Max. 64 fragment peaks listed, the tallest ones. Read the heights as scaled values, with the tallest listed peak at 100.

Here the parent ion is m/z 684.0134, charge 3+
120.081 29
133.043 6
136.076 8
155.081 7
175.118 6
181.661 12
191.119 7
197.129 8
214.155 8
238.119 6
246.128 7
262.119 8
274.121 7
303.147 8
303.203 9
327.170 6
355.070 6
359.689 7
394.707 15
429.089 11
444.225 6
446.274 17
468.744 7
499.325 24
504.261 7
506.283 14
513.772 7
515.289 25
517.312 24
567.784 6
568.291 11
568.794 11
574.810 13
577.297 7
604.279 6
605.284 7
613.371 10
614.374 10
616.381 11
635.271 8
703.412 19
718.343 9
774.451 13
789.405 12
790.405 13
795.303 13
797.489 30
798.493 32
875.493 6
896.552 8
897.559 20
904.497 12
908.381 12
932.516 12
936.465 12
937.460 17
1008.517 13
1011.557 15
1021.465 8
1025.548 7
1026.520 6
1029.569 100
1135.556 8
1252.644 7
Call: YDADAVC[Carbamidomethyl]IIPGTASVAGITR 99%
Calculated mass: 2049.0201 Da
Precursor mass error: -0.8 ppm
Bond coverage: 12 of 19
Protein match: Probable fatty acid synthase Fas (Fatty acid synthetase) (fas, P95029)
Neutral mass: 2049.018 Da
Stretches of unproven order: Y1-V6, G17-T19
Fragment annotation:
120.081 29 none
133.043 6 immonium C(cam)
136.076 8 immonium Y
155.081 7 none
175.118 6 y1
181.661 12 none
191.119 7 none
197.129 8 none
214.155 8 none
238.119 6 none
246.128 7 none
262.119 8 none
274.121 7 none
303.147 8 none
303.203 9 none
327.170 6 int. PGTA
355.070 6 none
359.689 7 none
394.707 15 none
429.089 11 none
444.225 6 none
446.274 17 y4
468.744 7 none
499.325 24 none
504.261 7 none
506.283 14 y11-H2O++
513.772 7 none
515.289 25 y11++
517.312 24 y5
567.784 6 none
568.291 11 none
568.794 11 none
574.810 13 none
577.297 7 none
604.279 6 none
605.284 7 none
613.371 10 none
614.374 10 none
616.381 11 y6
635.271 8 b6
703.412 19 y7
718.343 9 none
774.451 13 y8
789.405 12 none
790.405 13 none
795.303 13 b7
797.489 30 none
798.493 32 none
875.493 6 y9
896.552 8 none
897.559 20 none
904.497 12 none
908.381 12 b8
932.516 12 y10
936.465 12 none
937.460 17 none
1008.517 13 none
1011.557 15 y11-H2O
1021.465 8 b9
1025.548 7 none
1026.520 6 none
1029.569 100 y11
1135.556 8 none
1252.644 7 none
Probable second peptide in the scan: QIDGAHIAFAQVIANPVGVK, 3+, precursor 683.38. Ions: y3 303.203, y5 499.325, y6 613.371, y8 797.489, y9 896.552

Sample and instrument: The sample under study is from Mycobacterium tuberculosis H37Rv. Cultures induced with anhydrotetracycline 36 h, labelled with azidohomoalanine 12 h; newly synthesized proteins captured on alkyne click-chemistry resin, on-column trypsin digestion; label-free LC-MS/MS on Orbitrap Eclipse. Digestion protease: trypsin. The peptides were measured on Orbitrap Eclipse.